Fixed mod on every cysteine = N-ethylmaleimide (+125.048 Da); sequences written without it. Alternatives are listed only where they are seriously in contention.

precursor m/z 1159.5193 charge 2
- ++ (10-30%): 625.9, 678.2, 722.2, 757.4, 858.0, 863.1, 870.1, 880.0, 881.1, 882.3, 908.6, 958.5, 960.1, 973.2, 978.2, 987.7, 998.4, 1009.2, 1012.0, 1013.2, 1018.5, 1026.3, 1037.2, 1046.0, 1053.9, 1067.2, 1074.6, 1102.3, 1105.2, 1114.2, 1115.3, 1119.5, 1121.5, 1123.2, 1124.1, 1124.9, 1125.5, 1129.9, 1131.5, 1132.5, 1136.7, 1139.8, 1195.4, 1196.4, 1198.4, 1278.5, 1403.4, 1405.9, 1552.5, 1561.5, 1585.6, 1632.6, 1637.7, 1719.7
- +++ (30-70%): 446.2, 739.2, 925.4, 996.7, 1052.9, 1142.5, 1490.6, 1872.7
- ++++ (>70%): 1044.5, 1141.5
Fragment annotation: 446.2 [y4], 1074.6 [y9], 1403.4 [y11], 1490.6 [y12], 1561.5 [y13], 1632.6 [y14], 1719.7 [y15], 757.4 [b7], 1872.7 [b16], 739.2 [b7-18], 1125.5 [b10-18], 973.2 [y8 or y17(2+)]
Peptide matches:
  EDQIISAASCTTN(deam)CLAPMAK - 98%
Modified residues: deamidation on N13; Formula: C96H156N24O36S3; Calculated monoisotopic mass: 2317.0276 Da; Error: -1.5 ppm; Matched intensity: 21%; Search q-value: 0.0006; Measured neutral mass: 2317.024 Da

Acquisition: Cleavage enzyme: trypsin. Acquired on Orbitrap Fusion Lumos with CID. Fragment masses are of low resolution, good to about 0.5 m/z.